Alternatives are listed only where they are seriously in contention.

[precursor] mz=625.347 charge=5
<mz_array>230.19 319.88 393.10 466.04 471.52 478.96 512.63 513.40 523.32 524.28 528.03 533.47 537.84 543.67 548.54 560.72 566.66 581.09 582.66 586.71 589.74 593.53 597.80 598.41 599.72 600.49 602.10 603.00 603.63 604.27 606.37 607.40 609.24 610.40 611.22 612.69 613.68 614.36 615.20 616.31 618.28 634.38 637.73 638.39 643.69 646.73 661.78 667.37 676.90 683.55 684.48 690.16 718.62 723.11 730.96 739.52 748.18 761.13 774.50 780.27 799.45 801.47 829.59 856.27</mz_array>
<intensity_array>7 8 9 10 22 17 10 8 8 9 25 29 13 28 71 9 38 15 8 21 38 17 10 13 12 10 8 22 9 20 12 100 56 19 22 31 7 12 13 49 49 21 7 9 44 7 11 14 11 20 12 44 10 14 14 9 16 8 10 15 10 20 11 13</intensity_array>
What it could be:
#1 [TMT6plex]-HVGDM[Oxidation]GNVK[TMT6plex]TDENGVAK[TMT6plex]GSFK[TMT6plex] (prob. 0.99)
Modifications: a TMT 6/10/11-plex tag on the N-terminus, oxidation on M5, a TMT 6/10/11-plex tag on K9, a TMT 6/10/11-plex tag on K17 and a TMT 6/10/11-plex tag on K21; Chemical formula: C124[13C]16H228N32[15N]4O41S; Cleavages seen: 9 of 20; Protein match: Superoxide dismutase [Cu-Zn] (SOD1, P00445); Position in protein: 81-101; Species: Saccharomyces cerevisiae; Neutral mass: 3121.699 Da; Order taken from the database: H1-D4, M5-G6, T10-D11, E12-G14, A16-K17, G18-K21
Assigned peaks: 319.88 -> b4^2, 478.96 -> b7^2, 523.32 -> y2 or b3, 548.54 -> y6^2, 638.39 -> b4, 643.69 -> b14^3, 667.37 -> y4, 690.16 -> y13^3, 748.18 -> y10^2, 761.13 -> y15^3, 856.27 -> y12^2

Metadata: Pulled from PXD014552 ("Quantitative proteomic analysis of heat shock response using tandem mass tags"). Species: Saccharomyces cerevisiae. Experimental condition: run type: fraction series; method: TMT 2-plex, multinotch SPS-MS3, Orbitrap Fusion; fraction: super-fraction 10. Fragment m/z values are accurate only to about 0.5.